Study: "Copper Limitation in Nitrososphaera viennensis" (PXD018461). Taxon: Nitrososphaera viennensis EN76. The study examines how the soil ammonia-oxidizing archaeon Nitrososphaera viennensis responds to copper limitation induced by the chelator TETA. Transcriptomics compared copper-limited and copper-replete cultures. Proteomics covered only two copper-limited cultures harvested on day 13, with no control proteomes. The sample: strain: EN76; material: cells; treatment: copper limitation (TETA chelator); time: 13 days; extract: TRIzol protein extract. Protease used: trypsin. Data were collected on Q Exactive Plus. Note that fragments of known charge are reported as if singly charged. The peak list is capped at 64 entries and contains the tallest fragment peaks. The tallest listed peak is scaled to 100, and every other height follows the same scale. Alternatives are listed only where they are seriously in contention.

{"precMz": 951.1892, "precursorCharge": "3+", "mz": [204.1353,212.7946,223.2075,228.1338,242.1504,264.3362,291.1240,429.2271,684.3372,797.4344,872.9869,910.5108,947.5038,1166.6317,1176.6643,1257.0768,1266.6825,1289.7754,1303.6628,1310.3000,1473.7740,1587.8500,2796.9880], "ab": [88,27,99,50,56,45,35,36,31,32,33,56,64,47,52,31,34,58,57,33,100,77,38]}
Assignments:
204.1353	y2 +GK
947.5038	y8
1303.6628	y11 +ENL
1473.7740	y13 +AV
1266.6825	y23^2
684.3372	b6
797.4344	b7 +L
910.5108	b8 +L
1166.6317	b11 +QAG
228.1338	int(NI)
242.1504	int(LQ)
Candidate: FTAHNILLQAGVLAVENLC(cam)NLDKIGK (prob. 90%)
PTMs: carbamidomethylation on C19; Theoretical neutral mass: 2850.5426 Da; Bonds covered: 9 of 25; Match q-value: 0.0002; Organism: Nitrososphaera viennensis; Stretches of unproven order: F1-A3, H4-I6, Q9-G11, V12-L13, A14-V15, E16-L18, C19-I24, G25-K26